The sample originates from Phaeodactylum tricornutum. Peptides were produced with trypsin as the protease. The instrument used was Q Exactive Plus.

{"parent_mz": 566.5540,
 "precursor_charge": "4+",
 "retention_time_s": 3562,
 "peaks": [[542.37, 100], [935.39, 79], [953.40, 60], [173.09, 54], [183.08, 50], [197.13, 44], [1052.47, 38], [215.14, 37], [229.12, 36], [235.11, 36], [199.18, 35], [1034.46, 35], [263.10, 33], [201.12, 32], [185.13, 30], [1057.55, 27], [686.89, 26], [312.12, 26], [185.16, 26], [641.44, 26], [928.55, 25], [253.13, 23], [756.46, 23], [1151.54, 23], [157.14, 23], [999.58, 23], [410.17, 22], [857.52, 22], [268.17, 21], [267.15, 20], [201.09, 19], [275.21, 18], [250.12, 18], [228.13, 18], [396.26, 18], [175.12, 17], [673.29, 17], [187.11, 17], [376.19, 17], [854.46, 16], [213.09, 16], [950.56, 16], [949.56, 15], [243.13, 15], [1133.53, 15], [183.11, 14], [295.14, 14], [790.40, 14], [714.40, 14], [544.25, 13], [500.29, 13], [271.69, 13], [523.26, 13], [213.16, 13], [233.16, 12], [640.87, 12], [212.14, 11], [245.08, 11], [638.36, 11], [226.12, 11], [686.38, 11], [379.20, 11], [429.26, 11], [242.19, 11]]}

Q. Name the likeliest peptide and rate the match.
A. EEFREFDVVIAATDVPGIKK [99%]

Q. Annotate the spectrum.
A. 275.21 y2 +KK; 542.37 y5 +PGI; 271.69 y5^2; 641.44 y6 +V; 756.46 y7 +D; 857.52 y8 +T; 429.26 y8^2; 928.55 y9 +A; 999.58 y10 +A; 500.29 y10^2; 953.40 b7; 1052.47 b8 +V; 1151.54 b9 +V; 544.25 b4-18; 673.29 b5-18; 935.39 b7-18; 1034.46 b8-18; 1133.53 b9-18; 268.17 internal PGI; 396.26 internal PGIK

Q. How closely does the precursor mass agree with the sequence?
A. That is an error of -1.2 ppm, since the calculated m/z is 566.5547.

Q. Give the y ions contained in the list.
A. y2, y5, y6, y7, y8, y9 and y10.

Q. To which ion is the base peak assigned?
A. m/z 542.37: y5, the last 5 residues (PGIKK), charge 1+.

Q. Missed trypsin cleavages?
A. Missed after R4 and K19; count 2.